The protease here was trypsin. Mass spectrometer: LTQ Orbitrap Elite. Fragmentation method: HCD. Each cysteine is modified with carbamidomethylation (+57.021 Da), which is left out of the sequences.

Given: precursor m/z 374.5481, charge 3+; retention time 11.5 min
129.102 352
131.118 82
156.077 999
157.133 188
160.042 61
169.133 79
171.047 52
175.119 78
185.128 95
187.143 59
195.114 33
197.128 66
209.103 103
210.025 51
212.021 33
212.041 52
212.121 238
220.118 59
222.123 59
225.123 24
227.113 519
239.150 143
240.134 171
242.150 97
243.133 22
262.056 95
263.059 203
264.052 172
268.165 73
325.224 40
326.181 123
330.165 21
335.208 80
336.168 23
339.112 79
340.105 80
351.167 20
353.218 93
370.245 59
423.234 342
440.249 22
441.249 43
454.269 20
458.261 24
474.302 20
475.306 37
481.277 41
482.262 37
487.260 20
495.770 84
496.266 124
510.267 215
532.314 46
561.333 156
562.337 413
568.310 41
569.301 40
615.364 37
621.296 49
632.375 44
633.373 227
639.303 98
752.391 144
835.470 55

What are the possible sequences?
- LQKLESPVAH, probability 99%

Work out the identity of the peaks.
ion	m/z
y1	156.08
internal PV-28	169.13
internal PV	197.13
y2-18	209.10
y4^2+	212.12
b2-17	225.12
y2	227.11
b2	242.15
internal LE	243.13
internal PVA	268.17
y3	326.18
internal LES	330.17
b3-17	353.22
b3	370.25
y4	423.23
internal KLES	458.26
y9-18^2+	495.77
y9-17^2+	496.27
y5	510.27
y6-18	621.30
y6	639.30
y7	752.39